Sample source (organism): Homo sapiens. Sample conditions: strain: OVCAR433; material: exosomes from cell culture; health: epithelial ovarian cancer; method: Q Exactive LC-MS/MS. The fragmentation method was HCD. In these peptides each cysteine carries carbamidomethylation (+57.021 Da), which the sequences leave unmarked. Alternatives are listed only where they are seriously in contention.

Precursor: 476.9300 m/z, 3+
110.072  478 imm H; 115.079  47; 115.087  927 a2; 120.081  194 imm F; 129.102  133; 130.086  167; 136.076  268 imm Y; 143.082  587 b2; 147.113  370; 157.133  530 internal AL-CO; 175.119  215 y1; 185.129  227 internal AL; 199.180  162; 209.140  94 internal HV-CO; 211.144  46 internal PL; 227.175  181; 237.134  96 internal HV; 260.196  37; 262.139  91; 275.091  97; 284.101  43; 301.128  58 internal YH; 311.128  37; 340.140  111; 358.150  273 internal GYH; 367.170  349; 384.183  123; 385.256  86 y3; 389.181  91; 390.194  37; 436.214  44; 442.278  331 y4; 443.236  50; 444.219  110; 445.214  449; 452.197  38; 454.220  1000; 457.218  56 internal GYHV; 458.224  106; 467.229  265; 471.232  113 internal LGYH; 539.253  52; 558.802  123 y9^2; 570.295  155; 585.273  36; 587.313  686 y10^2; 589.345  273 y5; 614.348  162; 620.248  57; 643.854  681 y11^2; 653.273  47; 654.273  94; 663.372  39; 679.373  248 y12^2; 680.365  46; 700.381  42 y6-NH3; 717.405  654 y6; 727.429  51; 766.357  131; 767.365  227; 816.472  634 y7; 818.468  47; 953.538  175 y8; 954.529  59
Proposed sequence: AALGYHVQFGPLR 99%
Modified residues: none
Calculated mass: 1427.7674 Da
Bond coverage: 11 of 12
Protein match: von Willebrand factor A domain-containing protein 1 (VWA1, Q6PCB0)
Species: Homo sapiens
Order not shown by the fragments: P11-L12